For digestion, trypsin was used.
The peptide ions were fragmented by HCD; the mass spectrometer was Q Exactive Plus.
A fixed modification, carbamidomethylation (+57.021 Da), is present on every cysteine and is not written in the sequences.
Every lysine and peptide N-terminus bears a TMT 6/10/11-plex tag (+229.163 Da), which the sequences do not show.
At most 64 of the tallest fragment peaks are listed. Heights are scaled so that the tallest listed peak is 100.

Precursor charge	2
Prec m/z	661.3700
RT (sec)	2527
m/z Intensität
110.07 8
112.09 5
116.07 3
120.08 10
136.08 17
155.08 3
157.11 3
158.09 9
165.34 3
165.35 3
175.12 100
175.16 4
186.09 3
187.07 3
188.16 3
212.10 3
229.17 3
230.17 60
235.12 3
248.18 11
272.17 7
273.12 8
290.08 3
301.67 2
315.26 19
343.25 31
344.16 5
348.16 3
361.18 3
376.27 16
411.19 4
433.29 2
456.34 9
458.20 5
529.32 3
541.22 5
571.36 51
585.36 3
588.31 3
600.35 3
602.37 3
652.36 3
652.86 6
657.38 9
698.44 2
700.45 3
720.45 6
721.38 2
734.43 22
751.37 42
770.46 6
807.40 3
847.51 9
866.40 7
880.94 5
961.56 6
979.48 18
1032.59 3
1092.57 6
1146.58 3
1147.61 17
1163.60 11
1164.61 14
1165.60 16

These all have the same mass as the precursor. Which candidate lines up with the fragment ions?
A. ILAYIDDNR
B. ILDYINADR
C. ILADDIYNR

B - ILDYINADR.

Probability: 0.99
Matched peaks:
112.09	R-NH3 immonium
136.08	Y immonium
157.11	y1-H2O
158.09	y1-NH3
175.12	y1
186.09	internal NA
187.07	internal AD
230.17	cleaved tag
273.12	y2-NH3
315.26	a1
343.25	b1
344.16	y3-NH3
361.18	y3
456.34	b2
458.20	y4-NH3
571.36	b3
588.31	y5
652.36	precursor-H2O(2+)
652.86	precursor-NH3(2+)
734.43	b4
751.37	y6
847.51	b5
866.40	y7
961.56	b6
979.48	y8
1032.59	b7
1147.61	b8